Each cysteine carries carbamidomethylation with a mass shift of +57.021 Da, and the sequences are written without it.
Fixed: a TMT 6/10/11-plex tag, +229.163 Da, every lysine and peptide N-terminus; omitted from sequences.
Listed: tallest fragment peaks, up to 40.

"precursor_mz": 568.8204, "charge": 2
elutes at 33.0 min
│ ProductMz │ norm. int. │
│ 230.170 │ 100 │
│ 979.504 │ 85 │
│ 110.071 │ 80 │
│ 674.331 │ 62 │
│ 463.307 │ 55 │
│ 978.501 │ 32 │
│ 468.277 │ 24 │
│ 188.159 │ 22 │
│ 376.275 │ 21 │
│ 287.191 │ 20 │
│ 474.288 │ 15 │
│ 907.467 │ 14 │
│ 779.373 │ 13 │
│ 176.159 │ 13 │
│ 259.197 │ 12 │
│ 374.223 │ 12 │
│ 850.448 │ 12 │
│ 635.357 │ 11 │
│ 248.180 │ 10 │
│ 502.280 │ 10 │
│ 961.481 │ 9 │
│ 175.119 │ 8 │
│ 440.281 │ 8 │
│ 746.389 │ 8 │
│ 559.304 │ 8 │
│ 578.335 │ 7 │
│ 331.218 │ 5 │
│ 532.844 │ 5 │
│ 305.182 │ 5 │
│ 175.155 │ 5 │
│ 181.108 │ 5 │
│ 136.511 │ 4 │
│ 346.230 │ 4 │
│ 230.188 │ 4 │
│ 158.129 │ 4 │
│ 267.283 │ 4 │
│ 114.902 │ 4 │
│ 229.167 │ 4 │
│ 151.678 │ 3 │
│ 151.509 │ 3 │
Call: GSQGDSK
Estimated confidence: firm, 99%
Modified residues: only the fixed ones; Formula: C41[13C]8H83N11[15N]2O17; Calculated mass: 1135.6239 Da; Error: +2.1 ppm; Matched intensity: 49%; Bond coverage: 6 of 6; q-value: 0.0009; Precursor neutral mass: 1135.626 Da; Order taken from the database: none
Peak annotations: whole tag 230.17; a(1) 259.20; b(1) 287.19; a(2) 346.23; b(2) 374.22; y(1) 376.28; y(2) 463.31; a(3) 474.29; b(3) 502.28; b(4) 559.30; y(3) 578.34; y(4) 635.36; b(5) 674.33; y(5)-NH3 746.39; y(6) 850.45

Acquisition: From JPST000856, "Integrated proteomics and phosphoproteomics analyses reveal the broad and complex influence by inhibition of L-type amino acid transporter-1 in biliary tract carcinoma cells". This sample is of Homo sapiens origin. Sample details: strain: KKU-100; material: biliary tract cancer cells; extract: whole proteome. enzyme=trypsin. Instrument | Q Exactive.